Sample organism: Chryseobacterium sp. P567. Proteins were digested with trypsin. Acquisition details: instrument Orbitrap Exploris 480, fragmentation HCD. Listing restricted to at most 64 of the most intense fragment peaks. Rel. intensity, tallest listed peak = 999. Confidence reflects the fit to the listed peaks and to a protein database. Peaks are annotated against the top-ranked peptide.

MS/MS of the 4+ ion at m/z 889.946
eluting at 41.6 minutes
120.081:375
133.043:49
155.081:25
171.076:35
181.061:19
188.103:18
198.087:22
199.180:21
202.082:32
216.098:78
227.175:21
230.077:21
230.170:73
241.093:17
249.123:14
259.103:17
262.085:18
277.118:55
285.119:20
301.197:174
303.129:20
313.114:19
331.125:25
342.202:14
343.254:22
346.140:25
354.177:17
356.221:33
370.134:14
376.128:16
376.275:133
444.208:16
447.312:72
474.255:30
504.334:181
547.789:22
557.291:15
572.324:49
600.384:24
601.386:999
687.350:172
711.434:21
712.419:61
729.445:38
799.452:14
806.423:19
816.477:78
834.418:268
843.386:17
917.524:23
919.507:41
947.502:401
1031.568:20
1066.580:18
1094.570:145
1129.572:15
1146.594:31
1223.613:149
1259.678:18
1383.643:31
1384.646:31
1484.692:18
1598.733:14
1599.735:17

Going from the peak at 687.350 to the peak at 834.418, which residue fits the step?
The peaks are 147.068 apart, matching phenylalanine (F) with residue mass 147.068.

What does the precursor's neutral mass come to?
In daltons, 3555.755, from (m/z − 1.00728) × 4.

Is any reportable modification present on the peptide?
Yes. Mods: a TMT 6/10/11-plex tag on the N-terminus, carbamidomethylation on C9 and a TMT 6/10/11-plex tag on K28.

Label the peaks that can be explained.
| m/z | ion |
|---|---|
| 376.275 | y1 +K[+229.1629] |
| 447.312 | y2 +A |
| 504.334 | y3 +G |
| 601.386 | y4 +P |
| 301.197 | y4^2 |
| 729.445 | y5 +Q |
| 816.477 | y6 +S |
| 917.524 | y7 +T |
| 1031.568 | y8 +N |
| 1146.594 | y9 +D |
| 1259.678 | y10 +L |
| 343.254 | b1 +[+229.1629]-I |
| 572.324 | b3 +ND |
| 687.350 | b4 +D |
| 834.418 | b5 +F |
| 947.502 | b6 +L |
| 1094.570 | b7 +F |
| 1223.613 | b8 +E |
| 1383.643 | b9 +C[+57.0215] |
| 1484.692 | b10 +T |
| 1598.733 | b11 +N |
| 712.419 | y5-NH3 |
| 799.452 | y6-NH3 |
| 1129.572 | y9-NH3 |
| 806.423 | a5 |
| 919.507 | a6 |
| 1066.580 | a7 |
| 155.081 | internal PG |
| 188.103 | internal TN-CO |
| 198.087 | internal TN-H2O |
| 199.180 | internal IL-CO |
| 202.082 | internal NS |
| 216.098 | internal TN |
| 227.175 | internal IL |
| 230.077 | internal ND |
| 241.093 | internal GNS-H2O |
| 249.123 | internal FE-CO |
| 259.103 | internal GNS |
| 262.085 | internal C[+57.0215]T |
| 277.118 | internal FE |
| 285.119 | internal TNS-H2O |
| 303.129 | internal TNS |
| 313.114 | internal DNT-H2O |
| 331.125 | internal DNT |
| 342.202 | internal LLD |
| 354.177 | internal QPGA |
| 376.128 | internal C[+57.0215]TN |
| 444.208 | internal LDNT |
| 120.081 | immonium F |
| 133.043 | immonium C(cam) |
| 230.170 | whole tag |
| 1384.646 | b9 iso1 |
| 1599.735 | b11 iso1 |

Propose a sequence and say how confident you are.
[+229.1629]-INDDFLFEC[+57.0215]TNSQGNSILLDNTSQPGAK[+229.1629]
ID confidence: 0.99

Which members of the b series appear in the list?
b1, b3, b4, b5, b6, b7, b8, b9, b10 and b11.

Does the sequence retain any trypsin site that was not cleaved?
None were missed.